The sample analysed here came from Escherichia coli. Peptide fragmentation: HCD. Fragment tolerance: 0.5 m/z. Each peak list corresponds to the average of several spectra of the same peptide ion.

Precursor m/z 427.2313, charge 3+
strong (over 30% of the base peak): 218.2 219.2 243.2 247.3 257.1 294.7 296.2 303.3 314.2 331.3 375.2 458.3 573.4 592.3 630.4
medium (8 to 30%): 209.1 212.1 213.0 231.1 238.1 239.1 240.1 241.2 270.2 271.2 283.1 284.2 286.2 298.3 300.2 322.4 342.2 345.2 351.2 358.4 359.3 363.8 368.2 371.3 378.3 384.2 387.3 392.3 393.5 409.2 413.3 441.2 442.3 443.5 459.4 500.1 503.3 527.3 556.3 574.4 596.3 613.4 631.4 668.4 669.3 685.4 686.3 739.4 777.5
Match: FVQQFGNQLAK [almost certain, 99%]
PTMs: none; Formula: C59H90N16O16; Theoretical neutral mass: 1278.6721 Da; Species: Escherichia coli; Order not fixed by the main ion series: F1-V2, A10-K11
Matched peaks: y_2 218.2, y_3 331.3, y_4 459.4, y_5 573.4, y_6 630.4, y_7 777.5, b_2 247.3, b_3 375.2, b_4 503.3, y_4-NH3 442.3, a_2 219.2, y_5 M+1 574.4, y_6 M+1 631.4